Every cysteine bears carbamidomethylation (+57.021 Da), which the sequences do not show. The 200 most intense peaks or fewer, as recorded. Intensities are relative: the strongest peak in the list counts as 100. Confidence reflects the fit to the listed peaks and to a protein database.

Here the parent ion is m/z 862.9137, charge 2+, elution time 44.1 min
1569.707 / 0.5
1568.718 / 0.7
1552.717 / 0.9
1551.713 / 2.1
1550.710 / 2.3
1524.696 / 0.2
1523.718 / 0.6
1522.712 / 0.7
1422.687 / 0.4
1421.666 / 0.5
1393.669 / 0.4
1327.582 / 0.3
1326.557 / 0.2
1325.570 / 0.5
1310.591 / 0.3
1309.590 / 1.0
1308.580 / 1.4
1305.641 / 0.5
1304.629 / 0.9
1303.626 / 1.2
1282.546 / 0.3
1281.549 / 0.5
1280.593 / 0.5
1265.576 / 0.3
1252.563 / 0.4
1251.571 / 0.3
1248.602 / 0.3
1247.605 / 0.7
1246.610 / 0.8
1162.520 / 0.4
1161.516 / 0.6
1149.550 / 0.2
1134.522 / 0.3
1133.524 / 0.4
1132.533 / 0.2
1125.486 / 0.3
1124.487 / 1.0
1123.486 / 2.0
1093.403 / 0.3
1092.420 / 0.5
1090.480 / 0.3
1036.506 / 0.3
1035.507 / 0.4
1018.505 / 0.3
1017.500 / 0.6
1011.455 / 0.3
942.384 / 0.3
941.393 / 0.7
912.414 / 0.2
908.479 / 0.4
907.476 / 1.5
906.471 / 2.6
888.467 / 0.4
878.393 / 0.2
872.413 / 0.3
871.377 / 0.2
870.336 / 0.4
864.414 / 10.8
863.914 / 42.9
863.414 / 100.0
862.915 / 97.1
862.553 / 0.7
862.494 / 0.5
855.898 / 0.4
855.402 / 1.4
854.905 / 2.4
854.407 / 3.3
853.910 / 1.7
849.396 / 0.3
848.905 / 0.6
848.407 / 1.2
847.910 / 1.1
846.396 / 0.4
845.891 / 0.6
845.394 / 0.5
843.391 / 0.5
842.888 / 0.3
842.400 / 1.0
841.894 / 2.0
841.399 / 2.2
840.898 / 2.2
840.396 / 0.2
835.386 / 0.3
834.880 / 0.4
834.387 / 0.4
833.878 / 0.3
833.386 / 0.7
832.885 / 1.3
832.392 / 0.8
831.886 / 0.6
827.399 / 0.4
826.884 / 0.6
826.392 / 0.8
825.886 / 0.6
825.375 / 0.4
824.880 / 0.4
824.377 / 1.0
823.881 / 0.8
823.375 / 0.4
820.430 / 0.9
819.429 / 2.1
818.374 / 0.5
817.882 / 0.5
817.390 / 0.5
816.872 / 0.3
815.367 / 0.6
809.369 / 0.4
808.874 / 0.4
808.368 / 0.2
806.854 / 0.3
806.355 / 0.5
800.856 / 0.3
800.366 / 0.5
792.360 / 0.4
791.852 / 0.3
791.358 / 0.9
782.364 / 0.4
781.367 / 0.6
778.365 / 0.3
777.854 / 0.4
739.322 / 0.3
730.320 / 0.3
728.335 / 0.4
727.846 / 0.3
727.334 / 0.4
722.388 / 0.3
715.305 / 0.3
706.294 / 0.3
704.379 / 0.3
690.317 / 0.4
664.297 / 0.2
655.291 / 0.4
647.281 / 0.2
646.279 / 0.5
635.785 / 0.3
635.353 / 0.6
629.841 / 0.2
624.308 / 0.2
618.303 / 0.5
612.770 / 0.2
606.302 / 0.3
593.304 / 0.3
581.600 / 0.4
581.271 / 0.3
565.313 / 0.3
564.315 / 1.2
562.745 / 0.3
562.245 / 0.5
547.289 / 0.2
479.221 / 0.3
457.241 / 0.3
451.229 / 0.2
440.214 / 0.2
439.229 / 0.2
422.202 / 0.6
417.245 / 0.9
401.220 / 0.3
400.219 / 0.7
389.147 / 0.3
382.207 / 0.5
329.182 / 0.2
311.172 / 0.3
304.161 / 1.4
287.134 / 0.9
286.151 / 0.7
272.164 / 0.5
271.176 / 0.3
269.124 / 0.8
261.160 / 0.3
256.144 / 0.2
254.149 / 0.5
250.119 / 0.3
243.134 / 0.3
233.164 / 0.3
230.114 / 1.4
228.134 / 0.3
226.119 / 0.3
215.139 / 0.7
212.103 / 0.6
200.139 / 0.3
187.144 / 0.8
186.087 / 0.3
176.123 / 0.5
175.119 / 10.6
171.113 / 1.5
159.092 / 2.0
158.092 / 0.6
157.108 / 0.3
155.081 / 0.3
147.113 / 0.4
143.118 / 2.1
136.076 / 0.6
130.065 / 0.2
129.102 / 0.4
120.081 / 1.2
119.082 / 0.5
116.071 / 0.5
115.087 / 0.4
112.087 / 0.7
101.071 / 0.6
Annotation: nothing assigned
Suggested sequence: no confident match

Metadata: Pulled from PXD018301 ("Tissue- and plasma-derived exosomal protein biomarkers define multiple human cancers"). The study covers Homo sapiens and Mus musculus. Peptides were generated by digestion with trypsin. For these spectra the fragmentation method was HCD.